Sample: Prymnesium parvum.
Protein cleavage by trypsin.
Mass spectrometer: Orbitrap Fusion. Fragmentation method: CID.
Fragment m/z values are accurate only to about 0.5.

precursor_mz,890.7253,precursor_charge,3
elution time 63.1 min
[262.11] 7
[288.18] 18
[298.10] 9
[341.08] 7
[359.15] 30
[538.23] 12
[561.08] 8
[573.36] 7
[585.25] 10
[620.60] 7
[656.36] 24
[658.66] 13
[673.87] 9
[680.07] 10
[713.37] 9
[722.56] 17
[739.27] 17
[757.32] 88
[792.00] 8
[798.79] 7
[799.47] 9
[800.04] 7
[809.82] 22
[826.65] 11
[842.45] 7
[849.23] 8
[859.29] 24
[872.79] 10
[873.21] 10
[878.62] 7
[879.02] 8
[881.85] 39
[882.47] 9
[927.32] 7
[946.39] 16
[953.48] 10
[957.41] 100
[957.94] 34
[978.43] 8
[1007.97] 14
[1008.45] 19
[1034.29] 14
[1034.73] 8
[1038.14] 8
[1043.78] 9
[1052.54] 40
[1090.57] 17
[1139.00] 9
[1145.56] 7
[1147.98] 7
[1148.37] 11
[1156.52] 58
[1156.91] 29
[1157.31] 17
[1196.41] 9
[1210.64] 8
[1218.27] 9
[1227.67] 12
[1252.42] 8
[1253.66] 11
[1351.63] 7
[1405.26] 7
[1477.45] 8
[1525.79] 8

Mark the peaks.
262.11 y2
538.23 y4
946.39 y7
1145.56 y9
573.36 y9 2+
809.82 y14 2+
859.29 y15 2+
957.41 y17 2+
1008.45 y18 2+
1043.78 y19 2+
1156.52 y21 2+
1227.67 y23 2+
288.18 b3
359.15 b4
585.25 b6
656.36 b7
757.32 b8
953.48 b10
1052.54 b11
1525.79 b16
798.79 b17 2+
341.08 b4-H2O
739.27 b8-H2O

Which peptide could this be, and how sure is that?
SEAAPEATPVVSSQGNAQM[Oxidation]C[Carbamidomethyl]TFESR
ID confidence: 99%

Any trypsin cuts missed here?
Missed sites: 0.

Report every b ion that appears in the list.
b3, b4, b6, b7, b8, b10, b11, b16 and b17.

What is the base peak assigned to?
At m/z 957.41 the ion is y17 2+, which denotes the last 17 residues (PVVSSQGNAQMCTFESR), charge 2+.

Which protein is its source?
CHCH domain-containing protein (AB1Y20_008365, A0AB34IUC2), residues 81 to 105.